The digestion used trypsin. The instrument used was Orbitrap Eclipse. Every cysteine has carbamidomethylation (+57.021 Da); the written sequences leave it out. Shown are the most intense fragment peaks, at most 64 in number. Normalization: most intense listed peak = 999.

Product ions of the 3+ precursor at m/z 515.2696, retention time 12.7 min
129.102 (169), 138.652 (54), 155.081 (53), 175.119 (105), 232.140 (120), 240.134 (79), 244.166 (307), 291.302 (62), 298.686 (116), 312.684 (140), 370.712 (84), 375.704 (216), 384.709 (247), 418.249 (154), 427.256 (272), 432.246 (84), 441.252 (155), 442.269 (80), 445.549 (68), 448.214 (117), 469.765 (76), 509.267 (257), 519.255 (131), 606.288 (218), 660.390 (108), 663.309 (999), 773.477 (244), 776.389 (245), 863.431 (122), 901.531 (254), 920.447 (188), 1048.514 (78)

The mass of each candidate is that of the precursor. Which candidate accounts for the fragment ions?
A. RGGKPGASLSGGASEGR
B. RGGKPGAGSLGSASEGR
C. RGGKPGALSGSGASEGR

B; RGGKPGAGSLGSASEGR. b and y ions that find a matching peak: 7 for A, 14 for B and 9 for C.

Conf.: 0.99
Fragment annotation:
internal PG 155.081
y1 175.119
y2 232.140
b7 2+ 312.684
b9-H2O 2+ 375.704
b9 2+ 384.709
b10-H2O 2+ 432.246
b10 2+ 441.252
y4 448.214
b11 2+ 469.765
parent-H2O 3+ 509.267
y5 519.255
y6 606.288
y7 663.309
y8 776.389
y9 863.431
y10 920.447
y12 1048.514